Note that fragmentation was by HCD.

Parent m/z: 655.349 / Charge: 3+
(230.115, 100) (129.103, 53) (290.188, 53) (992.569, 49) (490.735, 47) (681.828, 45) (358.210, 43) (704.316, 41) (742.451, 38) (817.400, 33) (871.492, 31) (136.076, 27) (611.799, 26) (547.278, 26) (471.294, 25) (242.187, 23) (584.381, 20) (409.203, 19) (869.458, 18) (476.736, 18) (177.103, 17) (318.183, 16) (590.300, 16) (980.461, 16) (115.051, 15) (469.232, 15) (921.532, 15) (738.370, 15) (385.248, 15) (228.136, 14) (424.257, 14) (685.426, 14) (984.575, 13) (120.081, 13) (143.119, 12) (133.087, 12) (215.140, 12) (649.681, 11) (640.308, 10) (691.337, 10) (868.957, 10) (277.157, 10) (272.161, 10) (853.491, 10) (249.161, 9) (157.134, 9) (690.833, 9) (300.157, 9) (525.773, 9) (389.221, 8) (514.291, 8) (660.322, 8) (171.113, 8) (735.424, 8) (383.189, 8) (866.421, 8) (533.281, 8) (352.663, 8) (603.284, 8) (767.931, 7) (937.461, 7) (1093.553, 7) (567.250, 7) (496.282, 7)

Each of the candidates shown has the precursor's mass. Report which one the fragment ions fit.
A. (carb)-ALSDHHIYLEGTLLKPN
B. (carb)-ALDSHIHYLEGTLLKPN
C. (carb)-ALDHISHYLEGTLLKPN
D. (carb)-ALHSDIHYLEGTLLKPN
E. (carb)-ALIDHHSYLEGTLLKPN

A

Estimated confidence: confident
Fragment annotation: 230.115 -> y2, 358.210 -> y3, 471.294 -> y4, 584.381 -> y5, 685.426 -> y6, 742.451 -> y7, 871.492 -> y8, 984.575 -> y9, 767.931 -> y13++, 868.957 -> y15++, 115.051 -> b1, 228.136 -> b2, 567.250 -> b5, 704.316 -> b6, 352.663 -> b6++, 817.400 -> b7, 409.203 -> b7++, 980.461 -> b8, 490.735 -> b8++, 1093.553 -> b9, 547.278 -> b9++, 611.799 -> b10++, 640.308 -> b11++, 690.833 -> b12++, 853.491 -> y8-H2O, 681.828 -> b12-H2O++, 738.370 -> b13-H2O++, 649.681 -> precursor-NH3+++, 215.140 -> int(TL), 242.187 -> int(LK), 249.161 -> int(IY-CO), 272.161 -> int(GTL), 277.157 -> int(IY), 300.157 -> int(LEG), 385.248 -> int(GTLL), 136.076 -> immonium Y, 691.337 -> b12++ M+1, 869.458 -> y15++ M+1